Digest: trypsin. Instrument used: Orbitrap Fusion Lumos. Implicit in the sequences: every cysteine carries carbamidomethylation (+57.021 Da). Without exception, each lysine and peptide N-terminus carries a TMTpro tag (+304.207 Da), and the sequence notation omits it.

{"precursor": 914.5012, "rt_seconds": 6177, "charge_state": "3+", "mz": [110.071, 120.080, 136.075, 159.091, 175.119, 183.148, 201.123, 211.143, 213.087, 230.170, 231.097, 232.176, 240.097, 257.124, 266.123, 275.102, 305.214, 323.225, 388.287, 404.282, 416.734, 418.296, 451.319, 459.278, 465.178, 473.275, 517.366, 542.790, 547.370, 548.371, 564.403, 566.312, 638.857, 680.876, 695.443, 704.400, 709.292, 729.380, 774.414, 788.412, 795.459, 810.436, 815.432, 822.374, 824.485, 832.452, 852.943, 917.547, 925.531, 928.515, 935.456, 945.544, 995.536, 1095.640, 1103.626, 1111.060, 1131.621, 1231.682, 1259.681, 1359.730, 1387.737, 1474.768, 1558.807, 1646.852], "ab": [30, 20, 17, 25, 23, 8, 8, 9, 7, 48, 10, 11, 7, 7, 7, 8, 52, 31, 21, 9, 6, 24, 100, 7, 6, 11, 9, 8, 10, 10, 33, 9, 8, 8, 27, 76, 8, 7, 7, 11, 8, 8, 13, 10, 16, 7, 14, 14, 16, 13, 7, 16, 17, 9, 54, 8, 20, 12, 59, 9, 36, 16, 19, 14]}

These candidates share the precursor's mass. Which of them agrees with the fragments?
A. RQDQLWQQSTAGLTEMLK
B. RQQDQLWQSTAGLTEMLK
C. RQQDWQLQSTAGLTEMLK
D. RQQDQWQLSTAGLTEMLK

Final answer: A, RQDQLWQQSTAGLTEMLK.

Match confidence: very strong, 99%
Annotation:
159.091,imm. W
213.087,int. TE-H2O
231.097,int. TE
257.124,int. QQ
305.214,whole tag
416.734,b4 2+
451.319,y1
473.275,b5 2+
564.403,y2
566.312,b6 2+
695.443,y3
704.400,b3
729.380,b9-NH3 2+
788.412,b10 2+
815.432,b4-NH3
824.485,y4
832.452,b4
917.547,a5
925.531,y5
928.515,b5-NH3
945.544,b5
1095.640,y7
1103.626,a6
1131.621,b6
1231.682,a7
1259.681,b7
1387.737,b8
1474.768,b9
1646.852,b11